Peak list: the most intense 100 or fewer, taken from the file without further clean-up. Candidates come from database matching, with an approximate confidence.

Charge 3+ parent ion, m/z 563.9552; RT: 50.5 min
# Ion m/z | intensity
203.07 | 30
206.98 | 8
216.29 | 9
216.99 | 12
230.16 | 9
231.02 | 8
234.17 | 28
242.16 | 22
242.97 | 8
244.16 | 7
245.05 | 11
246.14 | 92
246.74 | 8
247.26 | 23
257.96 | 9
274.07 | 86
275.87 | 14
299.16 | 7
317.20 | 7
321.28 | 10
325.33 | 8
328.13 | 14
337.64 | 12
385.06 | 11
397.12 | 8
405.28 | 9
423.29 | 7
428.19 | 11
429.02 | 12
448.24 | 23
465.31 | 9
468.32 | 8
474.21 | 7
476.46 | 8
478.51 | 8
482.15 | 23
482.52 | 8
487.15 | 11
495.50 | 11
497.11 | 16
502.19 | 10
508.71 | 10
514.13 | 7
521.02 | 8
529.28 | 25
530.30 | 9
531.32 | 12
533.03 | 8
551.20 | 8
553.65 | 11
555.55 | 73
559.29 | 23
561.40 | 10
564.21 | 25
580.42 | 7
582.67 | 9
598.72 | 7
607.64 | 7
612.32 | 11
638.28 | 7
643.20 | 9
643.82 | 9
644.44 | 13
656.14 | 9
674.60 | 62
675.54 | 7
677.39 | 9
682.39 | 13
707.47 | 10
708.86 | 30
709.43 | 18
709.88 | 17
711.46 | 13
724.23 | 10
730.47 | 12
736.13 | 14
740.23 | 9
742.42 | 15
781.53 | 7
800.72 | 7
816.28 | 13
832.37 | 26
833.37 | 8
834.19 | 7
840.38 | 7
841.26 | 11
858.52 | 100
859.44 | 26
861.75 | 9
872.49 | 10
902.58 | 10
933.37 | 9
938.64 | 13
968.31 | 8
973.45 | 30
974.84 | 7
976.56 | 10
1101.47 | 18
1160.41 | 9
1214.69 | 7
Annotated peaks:
- 234.17: y2 +SK
- 448.24: y4 +TI
- 337.64: y6++ +PE
- 858.52: y8 +PS
- 973.45: y9 +D
- 487.15: y9++
- 1101.47: y10 +K
- 551.20: y10++
- 1214.69: y11 +L
- 643.82: y12++ +A
- 708.86: y13++ +M
- 274.07: b2 +SW
- 203.07: b3++ +M
- 832.37: b7
- 465.31: b8++ +P
- 508.71: b9++ +S
- 559.29: y5-H2O
- 840.38: y8-H2O
- 246.14: a2
- 833.37: b7 13C
- 859.44: y8 13C
Ranking:
1. SWMALKDPSPETISK, 99%
Mods: none; Calculated mass: 1688.8444 Da; Error: -0.3 ppm; Intensity explained: 38%; Bond coverage: 10 of 14; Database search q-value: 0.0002; Precursor neutral mass: 1688.844 Da; Residues the ladder does not order: S1-W2, P10-E11, T12-I13, S14-K15

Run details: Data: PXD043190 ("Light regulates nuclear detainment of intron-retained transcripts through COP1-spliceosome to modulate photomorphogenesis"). The sample derives from Arabidopsis thaliana. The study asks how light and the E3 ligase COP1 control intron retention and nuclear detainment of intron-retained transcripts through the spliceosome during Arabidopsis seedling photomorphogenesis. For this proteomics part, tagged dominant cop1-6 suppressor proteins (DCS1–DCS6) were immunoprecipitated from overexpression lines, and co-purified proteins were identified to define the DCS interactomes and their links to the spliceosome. Proteolysis: trypsin. Instrument: Orbitrap Fusion, HCD. Fragment tolerance: 0.5 m/z.